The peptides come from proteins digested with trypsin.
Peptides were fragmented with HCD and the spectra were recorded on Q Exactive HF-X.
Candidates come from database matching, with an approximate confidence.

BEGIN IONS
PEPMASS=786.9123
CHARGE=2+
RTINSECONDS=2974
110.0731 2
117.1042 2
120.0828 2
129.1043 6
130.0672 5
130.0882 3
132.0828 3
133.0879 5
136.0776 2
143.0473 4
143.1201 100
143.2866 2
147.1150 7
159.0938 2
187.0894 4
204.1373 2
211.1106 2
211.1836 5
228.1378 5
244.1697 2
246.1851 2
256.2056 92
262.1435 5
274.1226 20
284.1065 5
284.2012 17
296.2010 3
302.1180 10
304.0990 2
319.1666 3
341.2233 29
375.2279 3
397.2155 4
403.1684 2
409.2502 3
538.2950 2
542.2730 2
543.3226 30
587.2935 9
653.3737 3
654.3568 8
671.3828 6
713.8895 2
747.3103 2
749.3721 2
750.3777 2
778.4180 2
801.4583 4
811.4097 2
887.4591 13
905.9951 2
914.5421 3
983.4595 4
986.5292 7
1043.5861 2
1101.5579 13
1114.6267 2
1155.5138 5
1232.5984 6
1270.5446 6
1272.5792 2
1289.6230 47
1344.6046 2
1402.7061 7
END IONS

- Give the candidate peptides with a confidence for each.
  (+57.02)-IIGMDVTDQPALDK (prob. 85%) or another sequence or form (prob. 15%)

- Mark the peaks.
  a1 at 143.12, a2 at 256.21, y12 at 1289.62, y5 at 543.32, b3 at 341.22, b2 at 284.20, y8 at 887.46, y10 at 1101.56, b5 at 587.29, y6-17 at 654.36, y1 at 147.12, y9 at 986.53, y13 at 1402.71, y11 at 1232.60, y6 at 671.38, y1-18 at 129.10, y2 at 262.14, PALD internal at 397.22, y1-17 at 130.09, y3 at 375.23, y6-18 at 653.37, y10-18^2 at 542.27, GMD internal at 304.10, GMDV internal at 403.17